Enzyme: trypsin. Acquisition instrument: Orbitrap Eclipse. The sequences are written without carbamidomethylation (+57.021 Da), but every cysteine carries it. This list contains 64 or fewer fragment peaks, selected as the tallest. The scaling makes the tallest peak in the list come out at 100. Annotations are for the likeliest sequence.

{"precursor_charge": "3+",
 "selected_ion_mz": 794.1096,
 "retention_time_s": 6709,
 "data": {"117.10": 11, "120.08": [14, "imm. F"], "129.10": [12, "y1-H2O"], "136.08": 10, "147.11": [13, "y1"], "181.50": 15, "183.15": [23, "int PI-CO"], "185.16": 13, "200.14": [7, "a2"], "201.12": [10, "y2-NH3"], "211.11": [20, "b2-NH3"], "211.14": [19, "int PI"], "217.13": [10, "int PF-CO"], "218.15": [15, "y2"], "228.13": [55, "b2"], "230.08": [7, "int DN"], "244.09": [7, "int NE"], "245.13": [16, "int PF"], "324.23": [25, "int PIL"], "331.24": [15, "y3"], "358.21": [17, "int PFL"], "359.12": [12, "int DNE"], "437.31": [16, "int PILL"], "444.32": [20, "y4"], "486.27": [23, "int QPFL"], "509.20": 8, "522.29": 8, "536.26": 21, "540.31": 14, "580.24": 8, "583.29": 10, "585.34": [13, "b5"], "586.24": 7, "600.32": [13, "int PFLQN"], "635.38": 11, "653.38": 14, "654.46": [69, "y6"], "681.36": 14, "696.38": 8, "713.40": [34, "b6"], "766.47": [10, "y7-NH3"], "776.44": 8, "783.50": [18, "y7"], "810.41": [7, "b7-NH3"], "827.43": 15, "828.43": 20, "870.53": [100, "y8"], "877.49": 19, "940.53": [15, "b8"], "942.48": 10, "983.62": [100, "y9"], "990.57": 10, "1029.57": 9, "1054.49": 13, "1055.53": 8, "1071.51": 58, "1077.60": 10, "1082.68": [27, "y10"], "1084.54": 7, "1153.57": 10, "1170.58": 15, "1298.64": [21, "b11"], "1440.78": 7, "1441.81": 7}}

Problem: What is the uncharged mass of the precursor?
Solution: Neutral mass: 2379.307 Da; formula: (m/z − 1.00728) × 3.

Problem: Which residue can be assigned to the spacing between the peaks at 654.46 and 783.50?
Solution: The peaks are 129.04 apart, matching glutamate (E) with residue mass 129.04.

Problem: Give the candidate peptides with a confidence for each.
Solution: VQPFLQNIDNEVLSEPILLAK (firm)